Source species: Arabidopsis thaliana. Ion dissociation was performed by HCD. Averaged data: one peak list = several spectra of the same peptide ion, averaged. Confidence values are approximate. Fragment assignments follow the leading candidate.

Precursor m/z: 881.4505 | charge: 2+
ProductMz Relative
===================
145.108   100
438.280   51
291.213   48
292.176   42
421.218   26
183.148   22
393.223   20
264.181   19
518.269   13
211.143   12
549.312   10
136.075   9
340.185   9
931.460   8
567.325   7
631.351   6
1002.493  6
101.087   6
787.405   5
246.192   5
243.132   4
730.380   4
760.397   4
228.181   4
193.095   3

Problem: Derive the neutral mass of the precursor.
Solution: 1760.886 Da, found by subtracting 1.00728 from the m/z and multiplying the difference by 2.

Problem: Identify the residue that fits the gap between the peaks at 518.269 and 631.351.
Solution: gap=113.082; residue=leucine or isoleucine (L/I); residue mass=113.084

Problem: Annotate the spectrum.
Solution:
* 291.213 = y1
* 438.280 = y2
* 567.325 = y3
* 730.380 = y4
* 787.405 = y5
* 931.460 = y7
* 1002.493 = y8
* 292.176 = b1
* 421.218 = b2
* 518.269 = b3
* 631.351 = b4
* 760.397 = b5
* 549.312 = y3-H2O
* 264.181 = a1
* 393.223 = a2
* 183.148 = internal PL-CO
* 211.143 = internal PL
* 243.132 = internal LE
* 340.185 = internal EPL
* 136.075 = Imm-Y
* 145.108 = intact tag

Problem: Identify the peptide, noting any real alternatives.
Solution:
#1 (itraq4)-FEPLEAGSGYEFK(itraq4) (99%)

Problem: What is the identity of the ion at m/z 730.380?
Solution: The ion y4 accounts for m/z 730.380: the last 4 residues (YEFK), charge 1+.